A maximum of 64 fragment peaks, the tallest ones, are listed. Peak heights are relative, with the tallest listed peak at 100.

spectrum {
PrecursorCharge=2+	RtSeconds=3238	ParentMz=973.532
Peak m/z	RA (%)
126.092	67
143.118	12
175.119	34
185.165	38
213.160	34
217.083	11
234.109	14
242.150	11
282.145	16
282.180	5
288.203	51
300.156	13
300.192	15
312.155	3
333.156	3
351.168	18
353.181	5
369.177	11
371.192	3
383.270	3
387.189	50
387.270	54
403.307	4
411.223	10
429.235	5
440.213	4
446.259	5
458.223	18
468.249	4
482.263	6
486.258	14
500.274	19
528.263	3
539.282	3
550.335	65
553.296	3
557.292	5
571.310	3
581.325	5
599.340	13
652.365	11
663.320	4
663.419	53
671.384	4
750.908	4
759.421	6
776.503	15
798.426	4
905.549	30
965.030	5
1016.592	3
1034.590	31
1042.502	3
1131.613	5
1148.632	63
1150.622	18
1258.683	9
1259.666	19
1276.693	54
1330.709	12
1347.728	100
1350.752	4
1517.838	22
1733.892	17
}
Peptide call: VLSEK(+42.01)AQNEEILYVLR
Certainty: very strong, 99%
Runners-up: -
Calculated mass: 1945.0520 Da | Intensity explained: 86% | Backbone bonds with an ion: 14 of 15 | Protein's organism: Homo sapiens
Fragment assignments:
mz,ion
126.092,immonium K(ac)-NH3
143.118,immonium K(ac)
175.119,y1
185.165,a2
213.160,b2
217.083,internal-SE
242.150,internal-K(+42.01)A
282.145,internal-EK(+42.01)-H2O
282.180,b3-H2O
288.203,y2
300.156,internal-EK(+42.01)
300.192,b3
353.181,internal-EK(+42.01)A-H2O
369.177,internal-SEK(+42.01)-H2O
371.192,internal-EK(+42.01)A
387.189,internal-SEK(+42.01)
387.270,y3
411.223,b4-H2O
429.235,b4
458.223,internal-SEK(+42.01)A
500.274,internal-LSEK(+42.01)
550.335,y4
581.325,b5-H2O
599.340,b5
652.365,b6-H2O
663.419,y5
750.908,y12-NH3 2+
759.421,y12 2+
776.503,y6
905.549,y7
1034.590,y8
1131.613,y9-NH3
1148.632,y9
1258.683,y10-H2O
1259.666,y10-NH3
1276.693,y10
1330.709,y11-NH3
1347.728,y11
1517.838,y12

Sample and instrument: Species: Homo sapiens. Cleavage enzyme: trypsin. The fragments were produced by HCD.